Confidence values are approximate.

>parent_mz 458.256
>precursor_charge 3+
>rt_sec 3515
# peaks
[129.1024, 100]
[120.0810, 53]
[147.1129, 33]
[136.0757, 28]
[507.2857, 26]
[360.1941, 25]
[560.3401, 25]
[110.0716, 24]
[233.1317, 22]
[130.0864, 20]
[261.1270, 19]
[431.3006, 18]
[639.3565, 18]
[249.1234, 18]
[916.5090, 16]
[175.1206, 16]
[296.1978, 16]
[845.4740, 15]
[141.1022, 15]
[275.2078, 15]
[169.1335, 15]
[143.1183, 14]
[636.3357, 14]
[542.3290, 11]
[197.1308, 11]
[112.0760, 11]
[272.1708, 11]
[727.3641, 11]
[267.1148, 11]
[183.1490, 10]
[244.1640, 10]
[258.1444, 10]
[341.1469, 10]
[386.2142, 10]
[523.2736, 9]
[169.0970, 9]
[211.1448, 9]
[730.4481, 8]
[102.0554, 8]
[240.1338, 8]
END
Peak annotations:
147.1129 y1
275.2078 y2
431.3006 y4
560.3401 y5
730.4481 y7
845.4740 y8
916.5090 y9
507.2857 y10^2
261.1270 b2
360.1941 b3
129.1024 y1-H2O
130.0864 y1-NH3
542.3290 y5-H2O
296.1978 b3-CH4SO
636.3357 b7-CH4SO
233.1317 a2
341.1469 int PADG
102.0554 immonium E
Sequence: M(+15.99)LVPADGIEGVKK
Estimated probability: 99%
Chemical formula: C60H105N15O19S
Intensity explained: 55%
Backbone bonds with an ion: 9 of 12
Protein: Fumarate hydratase (HCBAA847_0869, A0AAI8MND8)
Stretches of unproven order: M1-L2, G7-I8, G10-V11

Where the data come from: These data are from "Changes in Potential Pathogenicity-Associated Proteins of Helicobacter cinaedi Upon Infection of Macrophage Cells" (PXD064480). Sampled organism(s): Helicobacter cinaedi CCUG 18818 = ATCC BAA-847. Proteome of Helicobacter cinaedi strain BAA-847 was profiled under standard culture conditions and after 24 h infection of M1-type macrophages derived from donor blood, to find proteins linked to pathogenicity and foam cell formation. Conditions of this sample: strain: ATCC BAA-847. Cleavage enzyme: trypsin. Mass spectrometer used: Q Exactive HF.